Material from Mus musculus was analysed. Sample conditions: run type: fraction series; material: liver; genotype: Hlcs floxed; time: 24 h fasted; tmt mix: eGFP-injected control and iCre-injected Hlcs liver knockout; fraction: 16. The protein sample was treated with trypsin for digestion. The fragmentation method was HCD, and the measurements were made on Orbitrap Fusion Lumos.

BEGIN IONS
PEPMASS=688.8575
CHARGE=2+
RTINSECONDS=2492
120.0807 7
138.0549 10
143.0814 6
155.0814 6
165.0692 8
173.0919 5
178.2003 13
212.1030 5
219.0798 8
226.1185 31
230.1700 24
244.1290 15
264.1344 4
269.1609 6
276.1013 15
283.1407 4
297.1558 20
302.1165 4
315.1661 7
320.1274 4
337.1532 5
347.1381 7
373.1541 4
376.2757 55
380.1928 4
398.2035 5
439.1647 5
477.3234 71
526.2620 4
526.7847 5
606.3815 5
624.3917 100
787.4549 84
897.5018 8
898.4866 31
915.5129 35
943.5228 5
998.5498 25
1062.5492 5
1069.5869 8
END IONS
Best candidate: AATAM(ox)QYFTK(tmt) [0.99]
Calculated monoisotopic mass: 1375.7009 Da | Error: -0.3 ppm | Bond coverage: 8 of 9 | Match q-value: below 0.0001 | Protein: GTP cyclohydrolase 1 (Gch1, Q05915) | Residues: 89-98 | Protein's organism: Mus musculus | Precursor neutral mass: 1375.700 Da | Order not fixed by the main ion series: none
Fragment annotation: 120.0807 imm. F, 143.0814 b(2), 155.0814 int(AT-18), 173.0919 int(AT), 219.0798 int(AM(ox)), 226.1185 b(3)-18, 230.1700 intact tag, 244.1290 b(3), 276.1013 int(M(ox)Q), 297.1558 b(4)-18, 302.1165 int(TAM(ox)-18), 315.1661 b(4), 320.1274 int(TAM(ox)), 347.1381 int(AM(ox)Q), 376.2757 y(1), 398.2035 b(5)-64, 439.1647 int(M(ox)QY), 477.3234 y(2), 526.2620 b(6)-64, 606.3815 y(3)-18, 624.3917 y(3), 787.4549 y(4), 897.5018 y(5)-18, 898.4866 y(5)-17, 915.5129 y(5), 998.5498 y(6)-64, 1062.5492 y(6), 1069.5869 y(7)-64